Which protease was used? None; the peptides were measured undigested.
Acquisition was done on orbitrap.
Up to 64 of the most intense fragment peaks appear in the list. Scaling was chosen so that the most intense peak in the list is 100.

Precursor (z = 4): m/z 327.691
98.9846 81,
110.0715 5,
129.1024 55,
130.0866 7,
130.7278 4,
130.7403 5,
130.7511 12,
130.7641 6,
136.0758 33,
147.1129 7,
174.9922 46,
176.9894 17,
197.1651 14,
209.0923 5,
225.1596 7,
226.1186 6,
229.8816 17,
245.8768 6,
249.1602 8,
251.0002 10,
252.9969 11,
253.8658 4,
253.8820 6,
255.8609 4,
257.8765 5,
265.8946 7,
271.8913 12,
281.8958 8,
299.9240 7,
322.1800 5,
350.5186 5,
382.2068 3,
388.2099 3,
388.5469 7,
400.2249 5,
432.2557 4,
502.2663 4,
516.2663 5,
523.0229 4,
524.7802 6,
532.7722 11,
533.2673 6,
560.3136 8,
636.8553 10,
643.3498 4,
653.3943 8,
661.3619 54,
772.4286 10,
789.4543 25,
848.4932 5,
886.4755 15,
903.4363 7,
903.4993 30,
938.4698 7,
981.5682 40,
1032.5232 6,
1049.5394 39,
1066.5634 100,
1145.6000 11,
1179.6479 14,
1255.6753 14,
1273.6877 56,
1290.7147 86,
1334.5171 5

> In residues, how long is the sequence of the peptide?
Length: 10 residues.

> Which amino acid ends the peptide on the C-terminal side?
It is lysine (K).

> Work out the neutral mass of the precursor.
A neutral mass of 1306.735 Da follows from (m/z − 1.00728) × 4.

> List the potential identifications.
KIYNKTQREK
Estimated probability: 0.99

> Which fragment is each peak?
147.11 -> y1, 432.26 -> y3, 560.31 -> y4, 661.36 -> y5, 789.45 -> y6, 903.50 -> y7, 1066.56 -> y8, 1179.65 -> y9, 129.10 -> y1-H2O, 130.09 -> y1-NH3, 643.35 -> y5-H2O, 322.18 -> y5-H2O^2, 772.43 -> y6-NH3, 886.48 -> y7-NH3, 1049.54 -> y8-NH3, 524.78 -> y8-H2O^2, 225.16 -> b2-NH3, 502.27 -> b4-NH3, 136.08 -> immonium Y

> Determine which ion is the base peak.
The signal at m/z 1066.5634 corresponds to y8, namely the last 8 residues (YNKTQREK), charge 1+.

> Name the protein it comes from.
DNA topoisomerase 1 (TOP1, P11387), residues 742 to 751.

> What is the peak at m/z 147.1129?
m/z 147.1129 = y1; the last residue (K), charge 1+.